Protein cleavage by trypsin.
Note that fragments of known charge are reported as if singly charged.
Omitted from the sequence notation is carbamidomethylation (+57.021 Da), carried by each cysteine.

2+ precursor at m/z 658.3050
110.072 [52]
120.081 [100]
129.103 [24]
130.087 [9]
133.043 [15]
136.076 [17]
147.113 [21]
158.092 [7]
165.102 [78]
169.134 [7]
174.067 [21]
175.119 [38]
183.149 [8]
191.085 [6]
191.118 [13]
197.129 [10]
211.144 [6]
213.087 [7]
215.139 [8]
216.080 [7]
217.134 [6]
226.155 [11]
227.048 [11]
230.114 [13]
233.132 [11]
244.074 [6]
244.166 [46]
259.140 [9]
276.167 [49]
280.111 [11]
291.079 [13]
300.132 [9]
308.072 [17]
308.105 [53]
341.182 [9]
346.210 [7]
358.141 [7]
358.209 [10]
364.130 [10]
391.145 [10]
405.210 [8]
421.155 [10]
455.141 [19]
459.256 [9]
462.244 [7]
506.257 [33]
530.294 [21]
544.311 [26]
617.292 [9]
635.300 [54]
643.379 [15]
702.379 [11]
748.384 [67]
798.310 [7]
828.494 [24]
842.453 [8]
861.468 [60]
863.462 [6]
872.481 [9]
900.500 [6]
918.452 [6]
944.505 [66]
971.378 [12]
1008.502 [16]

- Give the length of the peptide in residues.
  Number of residues: 10.

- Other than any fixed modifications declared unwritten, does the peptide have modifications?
  Yes, this peptide carries oxidation on M3.

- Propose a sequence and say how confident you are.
  #1 FCM[Oxidation]LLETETR 99%

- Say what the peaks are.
  120.081 [immonium F], 133.043 [immonium C(cam)], 158.092 [y1-17], 175.119 [y1], 259.140 [y2-17], 276.167 [y2], 280.111 [a2], 308.072 [int. CM[Oxidation]], 308.105 [b2], 391.145 [b3-64], 405.210 [y3], 421.155 [int. CM[Oxidation]L], 455.141 [b3], 506.257 [y4], 617.292 [y5-18], 635.300 [y5], 748.384 [y6], 861.468 [y7], 944.505 [y8-64], 1008.502 [y8]

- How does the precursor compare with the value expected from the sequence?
  Expected m/z 658.3047; deviation +0.5 ppm.